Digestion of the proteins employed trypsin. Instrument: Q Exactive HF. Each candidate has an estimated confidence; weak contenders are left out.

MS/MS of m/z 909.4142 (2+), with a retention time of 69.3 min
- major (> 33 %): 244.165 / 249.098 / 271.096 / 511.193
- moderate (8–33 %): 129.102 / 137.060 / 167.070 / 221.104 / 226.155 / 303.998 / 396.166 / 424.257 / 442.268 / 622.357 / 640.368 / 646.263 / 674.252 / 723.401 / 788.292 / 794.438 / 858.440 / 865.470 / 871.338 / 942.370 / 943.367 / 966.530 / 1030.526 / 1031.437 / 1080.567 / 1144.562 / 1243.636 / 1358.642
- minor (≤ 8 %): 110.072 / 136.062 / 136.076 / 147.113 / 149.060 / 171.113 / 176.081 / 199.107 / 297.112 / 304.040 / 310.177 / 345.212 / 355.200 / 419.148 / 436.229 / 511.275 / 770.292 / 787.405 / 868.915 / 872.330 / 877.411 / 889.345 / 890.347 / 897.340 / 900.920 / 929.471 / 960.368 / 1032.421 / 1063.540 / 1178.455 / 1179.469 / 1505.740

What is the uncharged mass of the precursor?
1816.814 Da, i.e. (m/z − 1.00728) × 2.

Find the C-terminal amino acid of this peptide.
K, lysine.

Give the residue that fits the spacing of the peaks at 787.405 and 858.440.
A residue mass of 71.037, that of alanine (A), matches the observed gap of 71.035.

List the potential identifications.
[-17.0265]-QHFDYNTAAM[+15.9949]PTPTPK
Reliability: 99%
Also possible: n/a

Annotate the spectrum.
147.113 y1 +K
244.165 y2 +P
345.212 y3 +T
442.268 y4 +P
640.368 y6 +PT
787.405 y7 +M[+15.9949]
858.440 y8 +A
929.471 y9 +A
1030.526 y10 +T
1144.562 y11 +N
249.098 b2 +[-17.0265]-QH
396.166 b3 +F
511.193 b4 +D
674.252 b5 +Y
788.292 b6 +N
889.345 b7 +T
1031.437 b9 +AA
1178.455 b10 +M[+15.9949]
129.102 y1-18
226.155 y2-18
424.257 y4-18
622.357 y6-18
723.401 y7-64
794.438 y8-64
966.530 y10-64
1080.567 y11-64
1243.636 y12-64
770.292 b6-18
871.338 b7-18
872.330 b7-17
942.370 b8-18
943.367 b8-17
221.104 a2
646.263 a5
877.411 precursor-64(2+)
171.113 int. PT-28
199.107 int. PT
110.072 imm H
136.076 imm Y

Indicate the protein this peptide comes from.
50 kDa outer membrane protein (HCCG_01314, A0ABN0BB14), residues 428 to 443 (not unique: other genes encoding it, 1).

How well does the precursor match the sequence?
The calculated m/z comes out at 909.4118, for an error of +2.6 ppm.

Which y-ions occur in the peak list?
y1, y2, y3, y4, y6, y7, y8, y9, y10 and y11.